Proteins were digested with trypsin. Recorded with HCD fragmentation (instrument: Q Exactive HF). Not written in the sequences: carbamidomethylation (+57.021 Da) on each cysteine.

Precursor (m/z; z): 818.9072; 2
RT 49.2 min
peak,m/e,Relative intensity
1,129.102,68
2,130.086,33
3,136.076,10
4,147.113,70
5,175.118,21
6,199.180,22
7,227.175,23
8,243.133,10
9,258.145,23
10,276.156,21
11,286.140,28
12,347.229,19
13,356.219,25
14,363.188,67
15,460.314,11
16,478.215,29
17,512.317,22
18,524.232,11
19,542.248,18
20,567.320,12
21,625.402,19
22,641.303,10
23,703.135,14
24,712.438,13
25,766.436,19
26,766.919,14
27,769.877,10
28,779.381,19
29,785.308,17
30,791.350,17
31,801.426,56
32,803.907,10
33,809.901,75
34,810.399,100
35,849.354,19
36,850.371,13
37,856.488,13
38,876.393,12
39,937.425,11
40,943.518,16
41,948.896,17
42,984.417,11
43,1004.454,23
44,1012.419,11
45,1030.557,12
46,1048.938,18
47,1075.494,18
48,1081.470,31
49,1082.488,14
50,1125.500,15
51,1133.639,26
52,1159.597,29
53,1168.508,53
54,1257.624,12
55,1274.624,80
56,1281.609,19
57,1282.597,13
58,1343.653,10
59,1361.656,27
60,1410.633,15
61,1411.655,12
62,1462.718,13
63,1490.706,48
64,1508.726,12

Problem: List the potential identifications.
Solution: RILELSGSSSEDSEK
Reliability: 99%

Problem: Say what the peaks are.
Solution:
m/z 129.102: y1-H2O
m/z 130.086: y1-NH3
m/z 147.113: y1
m/z 199.180: internal IL-CO
m/z 227.175: internal IL
m/z 243.133: internal LE
m/z 258.145: y2-H2O
m/z 276.156: y2
m/z 356.219: internal ILE
m/z 363.188: y3
m/z 478.215: y4
m/z 512.317: b4
m/z 625.402: b5
m/z 712.438: b6
m/z 809.901: p-H2O++
m/z 810.399: p-NH3++
m/z 856.488: b8
m/z 943.518: b9
m/z 1012.419: y10
m/z 1030.557: b10
m/z 1125.500: y11
m/z 1159.597: b11
m/z 1274.624: b12
m/z 1343.653: b13-H2O
m/z 1361.656: b13
m/z 1490.706: b14

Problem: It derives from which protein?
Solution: DNA-dependent protein kinase catalytic subunit (PRKDC, P78527), residues 3358 to 3372.

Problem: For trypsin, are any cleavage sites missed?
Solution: Missed after R1; count 1.

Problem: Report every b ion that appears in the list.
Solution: b4, b5, b6, b8, b9, b10, b11, b12, b13 and b14.

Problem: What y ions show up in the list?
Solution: y1, y2, y3, y4, y10 and y11.